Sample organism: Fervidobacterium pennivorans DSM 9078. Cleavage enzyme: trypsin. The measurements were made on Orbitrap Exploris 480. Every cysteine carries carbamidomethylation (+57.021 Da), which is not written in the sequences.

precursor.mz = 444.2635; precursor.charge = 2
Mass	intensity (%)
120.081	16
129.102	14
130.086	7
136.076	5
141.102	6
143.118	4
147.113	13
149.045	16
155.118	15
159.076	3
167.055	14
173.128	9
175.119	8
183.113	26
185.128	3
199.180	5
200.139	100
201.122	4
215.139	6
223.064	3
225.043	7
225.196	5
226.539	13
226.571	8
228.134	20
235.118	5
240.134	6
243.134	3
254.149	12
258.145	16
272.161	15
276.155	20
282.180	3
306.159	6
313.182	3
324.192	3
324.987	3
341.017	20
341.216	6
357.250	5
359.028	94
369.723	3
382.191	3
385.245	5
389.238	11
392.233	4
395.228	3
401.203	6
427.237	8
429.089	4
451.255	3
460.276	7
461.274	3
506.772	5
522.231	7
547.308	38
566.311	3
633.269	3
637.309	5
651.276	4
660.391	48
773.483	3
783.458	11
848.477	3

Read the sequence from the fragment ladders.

The 2+ precursor ion, m/z 444.2635, has neutral mass 886.512 Da.

y fragments, read from the C-terminus, starting with one water and one proton (19.018):
y1 147.113: +128.095 = K
y2 276.155: +129.042 = E
y3 389.238: +113.083 = L/I
y4 460.276: +71.038 = A
y5 547.308: +87.032 = S
y6 660.391: +113.083 = L/I
y7 773.483: +113.092 = L/I
Intact peptide (MH+) less the final y ion: 114.04 = N

Stepping through the b ions from the N-terminus, beginning from a proton (1.007):
b2 228.134: +227.127 = a gap that could be A + R, or L/I + N, or Q + V
b3 341.216: +113.082 = L/I

Peptide match NLLSAIEK; calc. mass 886.512 Da. These steps cannot tell L from I.

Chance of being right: 0.99
Explained peaks: 200.139 [a2] | 660.391 [y6] | 547.308 [y5] | 276.155 [y2] | 228.134 [b2] | 258.145 [y2-H2O] | 272.161 [int LSA] | 129.102 [y1-H2O] | 147.113 [y1] | 254.149 [int LSA-H2O] | 389.238 [y3] | 130.086 [y1-NH3] | 460.276 [y4] | 401.203 [int SAIE] | 341.216 [b3] | 385.245 [int LLSA] | 324.192 [b3-NH3] | 773.483 [y7]